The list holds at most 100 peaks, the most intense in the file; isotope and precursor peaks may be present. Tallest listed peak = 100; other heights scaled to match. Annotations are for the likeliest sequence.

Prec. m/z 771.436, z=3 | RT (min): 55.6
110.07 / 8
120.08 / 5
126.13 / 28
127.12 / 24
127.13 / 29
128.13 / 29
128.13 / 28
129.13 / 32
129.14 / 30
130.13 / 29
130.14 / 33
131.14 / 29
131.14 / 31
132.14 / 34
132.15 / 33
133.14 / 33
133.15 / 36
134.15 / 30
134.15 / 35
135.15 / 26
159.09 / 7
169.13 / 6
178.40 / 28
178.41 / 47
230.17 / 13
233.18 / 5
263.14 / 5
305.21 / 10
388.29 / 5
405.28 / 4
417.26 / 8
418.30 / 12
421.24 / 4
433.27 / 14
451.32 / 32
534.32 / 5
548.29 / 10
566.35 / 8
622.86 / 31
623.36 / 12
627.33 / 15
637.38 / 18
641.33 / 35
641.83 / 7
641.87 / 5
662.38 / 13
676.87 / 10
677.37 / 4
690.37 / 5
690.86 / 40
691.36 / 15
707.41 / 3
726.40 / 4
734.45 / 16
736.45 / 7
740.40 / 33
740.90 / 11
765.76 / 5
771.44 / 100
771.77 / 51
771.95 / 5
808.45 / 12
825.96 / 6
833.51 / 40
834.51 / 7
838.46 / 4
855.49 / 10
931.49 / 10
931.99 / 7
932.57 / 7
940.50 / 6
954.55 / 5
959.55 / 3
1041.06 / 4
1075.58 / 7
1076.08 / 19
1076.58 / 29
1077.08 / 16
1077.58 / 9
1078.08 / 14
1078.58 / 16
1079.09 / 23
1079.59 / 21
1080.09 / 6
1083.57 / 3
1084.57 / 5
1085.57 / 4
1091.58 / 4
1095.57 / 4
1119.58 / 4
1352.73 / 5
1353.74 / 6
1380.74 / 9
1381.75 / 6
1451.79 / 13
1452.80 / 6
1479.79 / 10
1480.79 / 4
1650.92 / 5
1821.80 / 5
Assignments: no assignments
Putative peptide: not identified
Precursor neutral mass: 2311.286 Da

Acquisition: In terms of species, the sample is from Homo sapiens. Digestion: trypsin. Acquisition: HCD on Orbitrap Fusion Lumos.